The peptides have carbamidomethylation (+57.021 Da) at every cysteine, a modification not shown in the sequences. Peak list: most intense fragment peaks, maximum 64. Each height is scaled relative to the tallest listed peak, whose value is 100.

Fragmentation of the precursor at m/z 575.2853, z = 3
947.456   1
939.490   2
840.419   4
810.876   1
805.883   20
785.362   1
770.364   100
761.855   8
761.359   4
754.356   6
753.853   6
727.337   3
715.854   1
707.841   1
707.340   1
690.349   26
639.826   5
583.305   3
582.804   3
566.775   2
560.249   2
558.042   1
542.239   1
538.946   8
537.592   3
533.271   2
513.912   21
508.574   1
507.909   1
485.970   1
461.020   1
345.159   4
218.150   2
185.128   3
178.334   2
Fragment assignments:
218.150,y2
727.337,y6
840.419,y7
939.490,y8
582.804,y10++
639.826,y11++
690.349,y12++
770.364,y13++
513.912,y13+++
805.883,y14++
537.592,y14+++
185.128,b2
345.159,b3
560.249,b5
785.362,b7
753.853,b13++
761.359,y13-H2O++
761.855,y13-NH3++
542.239,b5-H2O
583.305,y10++ isotope
754.356,b13++ isotope
Best candidate: LACTNPQVIEQHDAK (0.99)
Calculated mass: 1722.8359 Da
Share of listed intensity explained: 89%
Bonds covered: 9 of 14
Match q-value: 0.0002
Species: Staphylococcus aureus
Neutral mass: 1722.834 Da
Order taken from the database: P6-Q7, E10-D13, A14-K15

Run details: In terms of species, the sample is from Staphylococcus aureus. Sample conditions: strain: USA300 JE2; material: cells; medium: tryptic soy agar with 100 mM MgCl2; time: 24 h growth; extract: streptavidin enrichment of probe-labelled proteins. Protease: trypsin. Acquisition details: instrument LTQ Orbitrap, fragmentation CID.